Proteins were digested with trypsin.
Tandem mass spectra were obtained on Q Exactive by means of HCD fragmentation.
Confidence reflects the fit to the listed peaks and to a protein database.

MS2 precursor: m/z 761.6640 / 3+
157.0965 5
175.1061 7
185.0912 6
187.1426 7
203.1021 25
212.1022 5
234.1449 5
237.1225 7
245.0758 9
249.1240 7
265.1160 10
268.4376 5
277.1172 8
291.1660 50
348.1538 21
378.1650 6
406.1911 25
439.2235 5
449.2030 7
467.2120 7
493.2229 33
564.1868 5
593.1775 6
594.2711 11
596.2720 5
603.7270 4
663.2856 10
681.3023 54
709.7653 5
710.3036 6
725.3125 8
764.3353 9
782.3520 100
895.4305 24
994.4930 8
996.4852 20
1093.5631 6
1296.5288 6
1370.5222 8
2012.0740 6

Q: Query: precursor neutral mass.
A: A neutral mass of 2281.970 Da follows from (m/z − 1.00728) × 3.

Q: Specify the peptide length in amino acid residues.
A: Peptide length = 21 residues.

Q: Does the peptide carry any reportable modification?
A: Yes, the peptide has deamidation on N18.

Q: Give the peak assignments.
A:
m/z 175.1061: a2
m/z 185.0912: b2-H2O
m/z 203.1021: b2
m/z 234.1449: y2
m/z 237.1225: internal TY-CO
m/z 245.0758: internal DE
m/z 249.1240: internal TF
m/z 265.1160: internal TY
m/z 277.1172: internal FE
m/z 291.1660: y3
m/z 348.1538: b3-H2O
m/z 378.1650: internal TFE
m/z 406.1911: y4
m/z 449.2030: b4-H2O
m/z 467.2120: b4
m/z 493.2229: y5
m/z 594.2711: y6
m/z 596.2720: b5-H2O
m/z 663.2856: y7-H2O
m/z 681.3023: y7
m/z 725.3125: b6-H2O
m/z 764.3353: y8-H2O
m/z 782.3520: y8
m/z 895.4305: y9
m/z 996.4852: y10
m/z 1370.5222: b12-H2O

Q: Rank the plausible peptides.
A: TTYTFEGDDEQTLTSTSN(deam)GSK (confidence 99%)

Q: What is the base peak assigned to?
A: m/z 782.3520 is y8: the last 8 residues (TSTSNGSK), charge 1+.

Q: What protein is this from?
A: Uncharacterized protein (TRIADDRAFT_59086, B3S4H4, Trichoplax adhaerens), residues 85 to 105.